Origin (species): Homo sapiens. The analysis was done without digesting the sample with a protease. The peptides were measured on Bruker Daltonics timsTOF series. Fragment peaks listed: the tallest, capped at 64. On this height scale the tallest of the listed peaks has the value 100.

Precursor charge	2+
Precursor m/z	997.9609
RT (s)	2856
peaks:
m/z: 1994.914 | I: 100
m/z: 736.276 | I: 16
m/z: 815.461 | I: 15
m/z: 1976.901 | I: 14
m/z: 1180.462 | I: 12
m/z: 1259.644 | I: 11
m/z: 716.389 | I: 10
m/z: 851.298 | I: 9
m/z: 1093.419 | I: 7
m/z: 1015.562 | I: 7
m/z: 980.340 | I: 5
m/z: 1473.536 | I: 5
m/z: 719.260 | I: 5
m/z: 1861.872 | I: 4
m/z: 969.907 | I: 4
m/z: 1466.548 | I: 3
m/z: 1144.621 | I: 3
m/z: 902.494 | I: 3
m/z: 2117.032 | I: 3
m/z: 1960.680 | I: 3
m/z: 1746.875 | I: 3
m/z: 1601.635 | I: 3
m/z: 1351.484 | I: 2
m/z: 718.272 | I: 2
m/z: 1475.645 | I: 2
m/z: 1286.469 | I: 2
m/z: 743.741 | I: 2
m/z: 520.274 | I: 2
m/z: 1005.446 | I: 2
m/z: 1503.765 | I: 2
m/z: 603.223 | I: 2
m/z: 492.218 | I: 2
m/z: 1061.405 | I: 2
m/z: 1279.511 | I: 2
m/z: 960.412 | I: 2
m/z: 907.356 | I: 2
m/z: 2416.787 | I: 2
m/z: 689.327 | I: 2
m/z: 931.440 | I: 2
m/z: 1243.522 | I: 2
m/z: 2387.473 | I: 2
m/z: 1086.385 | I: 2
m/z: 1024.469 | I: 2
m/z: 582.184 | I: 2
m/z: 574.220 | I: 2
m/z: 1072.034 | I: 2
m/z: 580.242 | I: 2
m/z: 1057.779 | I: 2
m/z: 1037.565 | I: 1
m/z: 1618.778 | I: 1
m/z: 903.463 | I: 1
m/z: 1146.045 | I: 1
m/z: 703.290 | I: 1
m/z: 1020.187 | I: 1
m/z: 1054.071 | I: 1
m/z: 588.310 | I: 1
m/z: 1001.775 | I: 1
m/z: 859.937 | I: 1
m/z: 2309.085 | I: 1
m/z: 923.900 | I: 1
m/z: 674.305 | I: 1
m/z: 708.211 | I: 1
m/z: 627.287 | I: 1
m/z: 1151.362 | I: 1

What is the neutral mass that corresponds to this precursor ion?
It comes to 1993.907 Da, via (m/z − 1.00728) × 2.

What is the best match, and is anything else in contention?
IKDYPVVSIEDPFDQDD (prob. 0.99)

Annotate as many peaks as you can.
y6 (736.276) | y7 (851.298) | y8 (980.340) | y9 (1093.419) | y10 (1180.462) | y11 (1279.511) | y13 (1475.645) | b4 (520.274) | b6 (716.389) | b7 (815.461) | b8 (902.494) | b9 (1015.562) | b10 (1144.621) | b11 (1259.644) | b13 (1503.765) | b14 (1618.778) | b16 (1861.872) | b16^2 (931.440) | y6-18 (718.272) | precursor (1994.914)

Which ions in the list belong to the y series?
y6, y7, y8, y9, y10, y11 and y13.